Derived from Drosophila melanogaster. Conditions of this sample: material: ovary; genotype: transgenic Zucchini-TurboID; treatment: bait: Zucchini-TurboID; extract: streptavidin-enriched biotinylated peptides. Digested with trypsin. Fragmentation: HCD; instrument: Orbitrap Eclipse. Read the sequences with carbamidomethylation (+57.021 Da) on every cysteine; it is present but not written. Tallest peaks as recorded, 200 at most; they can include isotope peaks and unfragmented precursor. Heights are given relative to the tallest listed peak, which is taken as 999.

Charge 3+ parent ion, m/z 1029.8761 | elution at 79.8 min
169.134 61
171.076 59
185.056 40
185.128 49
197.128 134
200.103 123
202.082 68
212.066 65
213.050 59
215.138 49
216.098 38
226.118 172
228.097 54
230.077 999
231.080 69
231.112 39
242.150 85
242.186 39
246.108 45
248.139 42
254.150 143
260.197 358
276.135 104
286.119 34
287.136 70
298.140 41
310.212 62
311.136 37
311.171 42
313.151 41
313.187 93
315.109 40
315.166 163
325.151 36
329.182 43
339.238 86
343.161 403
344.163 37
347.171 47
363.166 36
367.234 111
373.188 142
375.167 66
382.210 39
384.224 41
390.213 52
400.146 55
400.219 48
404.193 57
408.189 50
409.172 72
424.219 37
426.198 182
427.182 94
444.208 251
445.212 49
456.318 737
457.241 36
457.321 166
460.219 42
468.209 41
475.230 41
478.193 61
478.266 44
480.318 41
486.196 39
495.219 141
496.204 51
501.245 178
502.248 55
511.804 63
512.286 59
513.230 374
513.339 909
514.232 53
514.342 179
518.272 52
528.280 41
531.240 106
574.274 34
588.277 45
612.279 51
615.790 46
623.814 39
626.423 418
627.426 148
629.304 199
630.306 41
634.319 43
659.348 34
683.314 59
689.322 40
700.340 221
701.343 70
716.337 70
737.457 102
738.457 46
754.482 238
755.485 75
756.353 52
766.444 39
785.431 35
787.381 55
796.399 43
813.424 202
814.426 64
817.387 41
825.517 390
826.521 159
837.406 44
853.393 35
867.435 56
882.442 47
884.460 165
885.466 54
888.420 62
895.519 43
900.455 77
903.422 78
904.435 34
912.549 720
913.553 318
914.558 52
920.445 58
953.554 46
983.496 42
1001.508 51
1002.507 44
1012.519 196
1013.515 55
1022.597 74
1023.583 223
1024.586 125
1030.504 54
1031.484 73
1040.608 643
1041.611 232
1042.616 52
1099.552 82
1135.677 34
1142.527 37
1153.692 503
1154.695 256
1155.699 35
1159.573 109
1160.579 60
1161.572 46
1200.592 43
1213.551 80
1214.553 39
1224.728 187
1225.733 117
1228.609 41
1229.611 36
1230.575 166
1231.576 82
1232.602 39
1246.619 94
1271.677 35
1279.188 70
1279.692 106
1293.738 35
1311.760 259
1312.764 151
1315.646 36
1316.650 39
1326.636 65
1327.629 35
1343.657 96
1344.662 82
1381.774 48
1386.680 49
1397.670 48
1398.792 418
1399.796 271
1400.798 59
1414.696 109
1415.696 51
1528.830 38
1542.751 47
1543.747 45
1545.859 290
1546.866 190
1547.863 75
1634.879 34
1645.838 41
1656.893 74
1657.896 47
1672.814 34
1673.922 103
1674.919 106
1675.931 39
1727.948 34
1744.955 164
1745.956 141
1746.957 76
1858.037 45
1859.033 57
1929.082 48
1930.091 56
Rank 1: DNITSPQFQQALAQFSSALQSAQLGPVIK
P(correct): 0.99
Not ruled out: none close
Chemical formula: C137H219N37O44 | Calculated mass: 3086.6037 Da | Precursor mass error: +0.9 ppm | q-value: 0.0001 | Organism: Drosophila melanogaster | Measured neutral mass: 3086.606 Da | Stretches of unproven order: D1-N2, P6-Q7, P26-V27, I28-K29
Fragment matches:
PV-CO internal	169.134
AL internal	185.128
PV internal	197.128
QA internal	200.103
a2	202.082
b2-H2O	212.066
b2-NH3	213.050
IT internal	215.138
QS internal	216.098
PQ internal	226.118
SSA-H2O internal	228.097
b2	230.077
b2 isotope	231.080
LQ internal	242.150
y2-H2O	242.186
SSA internal	246.108
QF-CO internal	248.139
GPV internal	254.150
y2	260.197
QF internal	276.135
QSA internal	287.136
PVI internal	310.212
NIT-H2O internal	311.171
SPQ internal	313.151
QAL internal	313.187
a3	315.166
b3-H2O	325.151
NIT internal	329.182
b3	343.161
b3 isotope	344.163
AQF internal	347.171
QFS internal	363.166
LGPV internal	367.234
PQF internal	373.188
QALA internal	384.224
SALQ internal	400.219
QFQ internal	404.193
b4-H2O	426.198
b4-NH3	427.182
b4	444.208
b4 isotope	445.212
y4	456.318
y4 isotope	457.321
SPQF internal	460.219
FQQA internal	475.230
PQFQ internal	501.245
PQFQ internal isotope	502.248
y10-H2O^2+	511.804
b5-H2O	513.230
y5	513.339
b5-H2O isotope	514.232
y5 isotope	514.342
b5	531.240
y6	626.423
y6 isotope	627.426
PQFQQ internal	629.304
PQFQQ internal isotope	630.306
PQFQQA internal	700.340
PQFQQA internal isotope	701.343
y7-NH3	737.457
y7-NH3 isotope	738.457
y7	754.482
y7 isotope	755.485
b7	756.353
y8	825.517
y8 isotope	826.521
y9-NH3	895.519
b8	903.422
y9	912.549
y9 isotope	913.553
y9 2nd isotope	914.558
y10-H2O	1022.597
y10-NH3	1023.583
y10-NH3 isotope	1024.586
b9	1031.484
y10	1040.608
y10 isotope	1041.611
y10 2nd isotope	1042.616
y11-H2O	1135.677
y11	1153.692
y11 isotope	1154.695
y11 2nd isotope	1155.699
b11-NH3	1213.551
b11-NH3 isotope	1214.553
y12	1224.728
y12 isotope	1225.733
b11	1230.575
b11 isotope	1231.576
y24^2+	1279.188
y24^2+ isotope	1279.692
y13	1311.760
y13 isotope	1312.764
b12-NH3	1326.636
b12-NH3 isotope	1327.629
b12	1343.657
b12 isotope	1344.662
y14-NH3	1381.774
b13-NH3	1397.670
y14	1398.792
y14 isotope	1399.796
y14 2nd isotope	1400.798
b13	1414.696
b13 isotope	1415.696
y15-NH3	1528.830
b14	1542.751
b14 isotope	1543.747
y15	1545.859
y15 isotope	1546.866
y15 2nd isotope	1547.863
y16-NH3	1656.893
y16-NH3 isotope	1657.896
y16	1673.922
y16 isotope	1674.919
y16 2nd isotope	1675.931
y17	1744.955
y17 isotope	1745.956
y17 2nd isotope	1746.957
y18	1858.037
y18 isotope	1859.033
y19	1929.082
y19 isotope	1930.091